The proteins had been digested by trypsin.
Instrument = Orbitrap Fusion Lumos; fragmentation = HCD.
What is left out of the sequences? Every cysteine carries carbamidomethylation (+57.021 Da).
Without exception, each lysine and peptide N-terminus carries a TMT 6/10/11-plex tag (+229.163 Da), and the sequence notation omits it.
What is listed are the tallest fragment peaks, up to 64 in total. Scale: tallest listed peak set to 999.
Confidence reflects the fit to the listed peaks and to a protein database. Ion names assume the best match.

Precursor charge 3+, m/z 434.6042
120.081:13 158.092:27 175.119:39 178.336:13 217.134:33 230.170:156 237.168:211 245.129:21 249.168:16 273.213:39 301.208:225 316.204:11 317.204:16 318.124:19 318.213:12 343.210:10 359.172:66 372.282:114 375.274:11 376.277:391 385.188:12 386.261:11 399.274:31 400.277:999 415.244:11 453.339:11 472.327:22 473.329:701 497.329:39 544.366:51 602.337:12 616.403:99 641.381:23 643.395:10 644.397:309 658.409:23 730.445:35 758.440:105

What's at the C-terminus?
Lysine, written K.

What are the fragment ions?
y1+ 376.277; y2+ 473.329; y2++ 237.168; y3+ 544.366; y4+ 658.409; b1+ 301.208; b2+ 400.277; b3+ 497.329; b4+ 644.397; b5+ 758.440; y4-NH3+ 641.381; a1+ 273.213; a2+ 372.282; a4+ 616.403; a5+ 730.445; PF-CO internal 217.134; PF internal 245.129; PFN internal 359.172; imm. F 120.081; intact tag 230.170

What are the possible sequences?
AVPFNAPK (prob. 0.99)

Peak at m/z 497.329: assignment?
The ion at m/z 497.329 is b3+, corresponding to the first 3 residues (AVP), charge 1+.

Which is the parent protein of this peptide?
Coiled-coil domain-containing protein 124 (CCDC124, Q96CT7), residues 216 to 223.

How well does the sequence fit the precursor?
The computed m/z is 434.6042; the error is therefore -0.1 ppm.

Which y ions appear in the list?
y1, y2, y3 and y4.